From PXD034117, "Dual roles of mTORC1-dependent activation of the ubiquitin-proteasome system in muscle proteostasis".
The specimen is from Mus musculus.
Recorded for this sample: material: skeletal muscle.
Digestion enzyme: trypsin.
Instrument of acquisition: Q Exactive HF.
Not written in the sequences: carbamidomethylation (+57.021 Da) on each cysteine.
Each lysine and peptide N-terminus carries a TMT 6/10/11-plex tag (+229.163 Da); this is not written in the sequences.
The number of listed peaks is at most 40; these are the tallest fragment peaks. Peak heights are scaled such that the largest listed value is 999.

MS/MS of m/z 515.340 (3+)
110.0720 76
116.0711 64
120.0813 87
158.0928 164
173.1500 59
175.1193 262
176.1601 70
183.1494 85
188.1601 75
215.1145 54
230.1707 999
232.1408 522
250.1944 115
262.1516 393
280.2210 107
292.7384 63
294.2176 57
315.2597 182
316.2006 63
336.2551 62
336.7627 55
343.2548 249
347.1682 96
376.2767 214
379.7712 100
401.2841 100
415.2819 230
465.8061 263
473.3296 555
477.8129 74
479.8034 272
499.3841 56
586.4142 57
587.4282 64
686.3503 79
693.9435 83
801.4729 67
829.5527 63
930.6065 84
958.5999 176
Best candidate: KLEEIPK
Match confidence: high
Modified residues: only the fixed ones; Intensity explained: 43%; Bonds covered: 5 of 6; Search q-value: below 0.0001; Protein match: 26S proteasome non-ATPase regulatory subunit 12 (Psmd12, Q9D8W5); Residues: 295-301; Protein's organism: Mus musculus; Observed mass: 1542.998 Da; Stretches of unproven order: L2-E3
Fragment assignments:
110.0720 76 ?
116.0711 64 ?
120.0813 87 ?
158.0928 164 ?
173.1500 59 ?
175.1193 262 ?
176.1601 70 ?
183.1494 85 ?
188.1601 75 ?
215.1145 54 ?
230.1707 999 cleaved tag
232.1408 522 ?
250.1944 115 ?
262.1516 393 ?
280.2210 107 ?
292.7384 63 ?
294.2176 57 b1++
315.2597 182 ?
316.2006 63 ?
336.2551 62 ?
336.7627 55 ?
343.2548 249 ?
347.1682 96 ?
376.2767 214 y1
379.7712 100 ?
401.2841 100 ?
415.2819 230 b3++
465.8061 263 ?
473.3296 555 y2
477.8129 74 ?
479.8034 272 b4++
499.3841 56 ?
586.4142 57 y3
587.4282 64 b1
686.3503 79 ?
693.9435 83 ?
801.4729 67 ?
829.5527 63 b3
930.6065 84 a4
958.5999 176 b4